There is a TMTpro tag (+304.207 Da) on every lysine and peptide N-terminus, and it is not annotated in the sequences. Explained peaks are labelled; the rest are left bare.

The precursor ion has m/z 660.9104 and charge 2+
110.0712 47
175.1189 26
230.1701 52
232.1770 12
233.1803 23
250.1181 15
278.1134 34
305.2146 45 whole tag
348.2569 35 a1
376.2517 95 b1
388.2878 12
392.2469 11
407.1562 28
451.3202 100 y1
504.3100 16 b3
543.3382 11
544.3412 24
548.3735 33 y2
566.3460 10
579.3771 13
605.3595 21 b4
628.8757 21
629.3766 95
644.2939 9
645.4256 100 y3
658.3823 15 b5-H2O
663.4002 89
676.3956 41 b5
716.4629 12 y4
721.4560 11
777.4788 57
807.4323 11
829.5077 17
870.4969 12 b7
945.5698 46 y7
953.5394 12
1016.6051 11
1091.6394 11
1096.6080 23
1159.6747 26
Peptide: AGATAPPK
Assignment confidence: 99%
Modifications: only the fixed ones
Calculated monoisotopic mass: 1319.8058 Da
Precursor mass error: +0.3 ppm
Intensity explained: 45%
Backbone bonds with an ion: 6 of 7
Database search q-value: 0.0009
Order taken from the database: G2-A3

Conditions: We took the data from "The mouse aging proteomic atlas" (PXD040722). Sample origin: Mus musculus. Sample conditions: strain: C57BL/6J; genotype: wild type; mixed in run: ages 6, 15, 24 and 30 months. Digestion of the proteins employed trypsin. The mass spectrometer used for acquisition was Orbitrap Fusion Lumos.